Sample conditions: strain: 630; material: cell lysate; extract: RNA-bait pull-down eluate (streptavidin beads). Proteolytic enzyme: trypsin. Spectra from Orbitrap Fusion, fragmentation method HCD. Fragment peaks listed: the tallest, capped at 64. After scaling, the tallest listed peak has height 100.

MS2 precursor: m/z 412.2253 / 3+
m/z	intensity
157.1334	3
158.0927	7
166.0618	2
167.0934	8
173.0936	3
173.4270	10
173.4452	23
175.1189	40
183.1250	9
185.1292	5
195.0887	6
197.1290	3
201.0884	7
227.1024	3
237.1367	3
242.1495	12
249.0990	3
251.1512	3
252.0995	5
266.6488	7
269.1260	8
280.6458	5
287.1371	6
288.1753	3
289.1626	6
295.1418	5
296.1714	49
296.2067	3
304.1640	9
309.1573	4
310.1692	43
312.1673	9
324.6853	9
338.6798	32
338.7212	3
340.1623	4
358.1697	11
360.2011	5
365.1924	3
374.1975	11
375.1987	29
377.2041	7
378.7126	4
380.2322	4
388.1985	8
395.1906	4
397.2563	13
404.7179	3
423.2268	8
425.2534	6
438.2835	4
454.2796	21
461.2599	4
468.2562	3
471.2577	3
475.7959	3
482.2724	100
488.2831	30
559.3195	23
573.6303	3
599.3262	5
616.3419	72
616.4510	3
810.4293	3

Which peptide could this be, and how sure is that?
[Delta:H(2)C(2)]-REIGHGALAER
Confidence in the match: good, 85%

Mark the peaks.
482.2724: b4, 616.3419: y6, 310.1692: b5(2+), 175.1189: y1, 338.6798: b6(2+), 488.2831: y4, 375.1987: y3, 559.3195: y5, 454.2796: a4, 397.2563: a3, 242.1495: int. GAL, 374.1975: b7(2+), 358.1697: y3-NH3, 312.1673: b2, 183.1250: b1, 304.1640: y2, 167.0934: int. GH-CO, 201.0884: int. AE, 377.2041: y7(2+), 158.0927: y1-NH3, 287.1371: y2-NH3, 425.2534: b3, 195.0887: int. GH, 295.1418: b2-NH3, 185.1292: int. AL, 810.4293: y8, 365.1924: b7-H2O(2+), 471.2577: y4-NH3, 157.1334: int. AL-CO, 173.0936: int. AE-CO

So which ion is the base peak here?
Assignment for m/z 482.2724: b4, i.e. the first 4 residues (REIG), charge 1+.